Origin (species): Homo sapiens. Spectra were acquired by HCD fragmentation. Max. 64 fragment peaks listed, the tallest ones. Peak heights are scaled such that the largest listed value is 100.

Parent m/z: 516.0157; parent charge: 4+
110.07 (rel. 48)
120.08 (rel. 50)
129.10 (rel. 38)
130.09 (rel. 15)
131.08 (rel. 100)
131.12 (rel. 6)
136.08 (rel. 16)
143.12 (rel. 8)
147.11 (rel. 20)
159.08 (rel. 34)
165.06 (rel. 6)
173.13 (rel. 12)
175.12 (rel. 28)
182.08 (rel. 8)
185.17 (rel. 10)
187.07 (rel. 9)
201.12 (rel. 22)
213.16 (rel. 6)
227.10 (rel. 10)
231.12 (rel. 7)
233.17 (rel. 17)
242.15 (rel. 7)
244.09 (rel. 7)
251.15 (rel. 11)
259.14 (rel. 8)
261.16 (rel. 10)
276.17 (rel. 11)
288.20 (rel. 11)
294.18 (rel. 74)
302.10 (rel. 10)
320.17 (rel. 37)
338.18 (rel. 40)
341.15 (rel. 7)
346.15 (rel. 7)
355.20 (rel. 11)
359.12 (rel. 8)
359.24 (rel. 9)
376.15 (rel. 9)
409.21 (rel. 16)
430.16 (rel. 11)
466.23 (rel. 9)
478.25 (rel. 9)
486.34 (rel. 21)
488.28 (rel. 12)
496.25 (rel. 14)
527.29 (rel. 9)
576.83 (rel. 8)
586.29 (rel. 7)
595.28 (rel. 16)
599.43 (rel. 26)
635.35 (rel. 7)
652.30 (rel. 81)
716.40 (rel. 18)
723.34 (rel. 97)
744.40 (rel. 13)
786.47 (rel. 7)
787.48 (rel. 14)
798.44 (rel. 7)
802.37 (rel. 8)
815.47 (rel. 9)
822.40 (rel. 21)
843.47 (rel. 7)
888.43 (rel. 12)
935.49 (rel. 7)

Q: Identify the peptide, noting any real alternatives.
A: SASLHPEKEFLVAGGEDFK
Estimated confidence: confident

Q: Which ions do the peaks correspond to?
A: [(131.08, "a2"), (723.34, "y7"), (652.30, "y6"), (294.18, "y2"), (120.08, "imm F"), (110.07, "imm H"), (338.18, "internal SLH"), (129.10, "y1-18"), (320.17, "internal SLH-18"), (159.08, "b2"), (201.12, "internal SL"), (822.40, "y8"), (147.11, "y1"), (233.17, "internal FL-28"), (409.21, "y3"), (595.28, "y5"), (130.09, "y1-17"), (496.25, "b5"), (744.40, "internal PEKEFL"), (173.13, "internal SL-28"), (251.15, "internal LH"), (355.20, "internal PEK"), (276.17, "y2-18"), (185.17, "internal LV-28"), (261.16, "internal FL"), (302.10, "internal GED"), (227.10, "internal PE"), (478.25, "b5-18"), (187.07, "internal GE"), (359.12, "internal GGED"), (244.09, "internal GGE"), (935.49, "y9"), (213.16, "internal LV")]